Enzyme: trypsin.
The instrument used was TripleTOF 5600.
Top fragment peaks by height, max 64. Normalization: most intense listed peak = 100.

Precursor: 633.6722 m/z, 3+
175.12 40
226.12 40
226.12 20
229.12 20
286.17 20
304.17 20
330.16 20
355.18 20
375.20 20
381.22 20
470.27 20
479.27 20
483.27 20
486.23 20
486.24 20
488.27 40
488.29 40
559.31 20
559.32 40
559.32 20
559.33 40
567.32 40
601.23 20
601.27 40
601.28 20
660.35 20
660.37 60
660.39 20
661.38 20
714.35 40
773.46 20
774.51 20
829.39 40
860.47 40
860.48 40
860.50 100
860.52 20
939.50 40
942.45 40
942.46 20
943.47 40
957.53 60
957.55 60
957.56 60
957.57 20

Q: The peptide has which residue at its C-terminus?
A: Residue: arginine (R).

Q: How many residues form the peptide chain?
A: The peptide has 17 residues.

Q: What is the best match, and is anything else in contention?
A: LDPQLM[Oxidation]DLPSLTALAER (0.99)

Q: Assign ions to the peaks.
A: 175.12 (y1) | 304.17 (y2) | 375.20 (y3) | 488.29 (y4) | 559.32 (y5) | 660.37 (y6) | 773.46 (y7) | 860.48 (y8) | 957.53 (y9) | 479.27 (y9++) | 229.12 (b2) | 567.32 (b5) | 714.35 (b6) | 942.46 (b8) | 470.27 (y4-H2O) | 486.24 (internal PQLM[Oxidation])